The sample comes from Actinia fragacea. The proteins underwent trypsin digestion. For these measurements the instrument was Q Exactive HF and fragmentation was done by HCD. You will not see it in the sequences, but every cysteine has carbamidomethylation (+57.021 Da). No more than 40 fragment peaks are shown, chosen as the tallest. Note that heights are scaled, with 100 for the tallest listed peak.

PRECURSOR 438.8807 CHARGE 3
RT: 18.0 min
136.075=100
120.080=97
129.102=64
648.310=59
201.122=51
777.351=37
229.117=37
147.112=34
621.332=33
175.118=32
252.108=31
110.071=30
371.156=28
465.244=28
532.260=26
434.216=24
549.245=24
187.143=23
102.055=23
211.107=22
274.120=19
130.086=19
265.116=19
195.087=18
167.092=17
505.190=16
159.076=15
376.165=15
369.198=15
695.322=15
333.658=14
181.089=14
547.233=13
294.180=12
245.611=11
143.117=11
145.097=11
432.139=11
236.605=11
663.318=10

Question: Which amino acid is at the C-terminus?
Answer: Lysine (K)

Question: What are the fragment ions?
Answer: y1 at 147.11 | y2 at 294.18 | y4 at 465.24 | y6 at 621.33 | b2 at 252.11 | b3^2+ at 195.09 | b4^2+ at 245.61 | b5 at 547.23 | b5^2+ at 274.12 | b7^2+ at 376.17 | y1-18 at 129.10 | y1-17 at 130.09 | b3-18 at 371.16 | b4-18^2+ at 236.61 | b5-18^2+ at 265.12 | TG internal at 159.08 | Imm-H at 110.07 | Imm-F at 120.08

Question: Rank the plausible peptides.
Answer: {"HNHTGFGVGNFK": "almost certain, 99%"}

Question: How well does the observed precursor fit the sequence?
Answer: Calculated m/z 438.8828 implies an error of -4.7 ppm.

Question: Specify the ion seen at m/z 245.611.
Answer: m/z 245.611 is identified as b4^2+, representing the first 4 residues (HNHT), charge 2+.

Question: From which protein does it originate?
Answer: 4-hydroxyphenylpyruvate dioxygenase (LOC116288807, A0A6P8H8F0, Actinia tenebrosa), residues 1029 to 1040.